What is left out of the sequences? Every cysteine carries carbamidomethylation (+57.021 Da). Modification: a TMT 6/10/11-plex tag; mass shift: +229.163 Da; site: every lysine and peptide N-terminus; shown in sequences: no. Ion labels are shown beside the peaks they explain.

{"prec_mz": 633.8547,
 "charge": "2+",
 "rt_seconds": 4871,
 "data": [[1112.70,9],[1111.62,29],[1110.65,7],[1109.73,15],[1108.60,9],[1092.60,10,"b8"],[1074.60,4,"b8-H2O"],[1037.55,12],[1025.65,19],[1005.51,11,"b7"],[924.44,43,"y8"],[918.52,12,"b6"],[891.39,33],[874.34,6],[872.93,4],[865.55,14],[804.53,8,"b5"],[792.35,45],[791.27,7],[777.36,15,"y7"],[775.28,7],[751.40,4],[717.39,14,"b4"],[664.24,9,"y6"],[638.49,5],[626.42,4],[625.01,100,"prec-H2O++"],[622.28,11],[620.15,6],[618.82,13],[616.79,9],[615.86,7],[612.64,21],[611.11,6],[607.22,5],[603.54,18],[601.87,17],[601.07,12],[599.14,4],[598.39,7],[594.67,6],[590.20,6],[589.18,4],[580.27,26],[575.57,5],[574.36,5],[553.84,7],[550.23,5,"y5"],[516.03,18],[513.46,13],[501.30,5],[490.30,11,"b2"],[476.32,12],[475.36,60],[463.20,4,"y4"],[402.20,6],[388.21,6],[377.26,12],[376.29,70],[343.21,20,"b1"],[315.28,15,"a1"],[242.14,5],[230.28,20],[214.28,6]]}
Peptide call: LFLNSNSSR (confidence 0.99)
Chemical formula: C52[13C]4H92N15[15N]O17 | Calculated mass: 1265.6931 Da | Precursor mass error: +1.4 ppm | Intensity explained: 30% | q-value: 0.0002

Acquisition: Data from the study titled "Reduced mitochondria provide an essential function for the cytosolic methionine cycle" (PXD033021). The sample derives from Paratrimastix pyriformis. Conditions of this sample: material: cells; tmt channels: differential centrifugation subcellular fractions (LOPIT). Peptides were produced with trypsin as the protease. The peptide ions were fragmented by CID; the mass spectrometer was Orbitrap Fusion. Fragment m/z values are accurate only to about 0.5.